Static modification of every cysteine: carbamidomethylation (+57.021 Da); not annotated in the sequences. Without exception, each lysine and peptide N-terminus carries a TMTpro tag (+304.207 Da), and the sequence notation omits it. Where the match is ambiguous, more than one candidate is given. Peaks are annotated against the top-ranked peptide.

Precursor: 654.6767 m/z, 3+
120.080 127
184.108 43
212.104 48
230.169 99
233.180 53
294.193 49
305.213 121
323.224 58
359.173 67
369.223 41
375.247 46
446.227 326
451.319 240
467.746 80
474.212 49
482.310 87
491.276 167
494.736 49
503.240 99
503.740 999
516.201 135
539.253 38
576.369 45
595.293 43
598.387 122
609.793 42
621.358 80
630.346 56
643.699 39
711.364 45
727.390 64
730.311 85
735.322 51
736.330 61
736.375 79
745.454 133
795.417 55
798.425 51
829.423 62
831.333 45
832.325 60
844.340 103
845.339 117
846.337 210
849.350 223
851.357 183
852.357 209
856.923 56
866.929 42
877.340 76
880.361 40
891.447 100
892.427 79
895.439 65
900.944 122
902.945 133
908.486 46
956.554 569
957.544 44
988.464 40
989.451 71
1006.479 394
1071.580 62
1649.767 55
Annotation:
imm(F) 120.080
PN-CO internal 184.108
PN internal 212.104
whole tag 305.213
PNF internal 359.173
b5(2+) 446.227
y1 451.319
b2 491.276
b6-H2O(2+) 494.736
b6(2+) 503.740
DRED internal 516.201
y2 598.387
b3-NH3 630.346
y9(2+) 736.375
y3 745.454
b5 891.447
y5 956.554
b6-H2O 988.464
b6-NH3 989.451
b6 1006.479
y6 1071.580
Plausible peptides:
1. ADREDDPNFFK - near certain
Modifications: only the fixed ones; Error: -2.9 ppm; Explained intensity: 54%; Bonds covered: 6 of 10; Precursor neutral mass: 1961.008 Da; Cleavage: one end was not made by the enzyme; Order taken from the database: A1-D2, R3-D5, P7-N8

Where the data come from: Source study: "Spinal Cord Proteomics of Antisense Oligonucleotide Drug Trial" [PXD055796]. The sample comes from Homo sapiens. The sample: run type: fraction series; material: spinal cord tissue; extract: high-pH reversed-phase peptide fraction; fraction: 60. Proteins were cut into peptides with trypsin. The measurements used Orbitrap Astral as the mass spectrometer and HCD for fragmentation.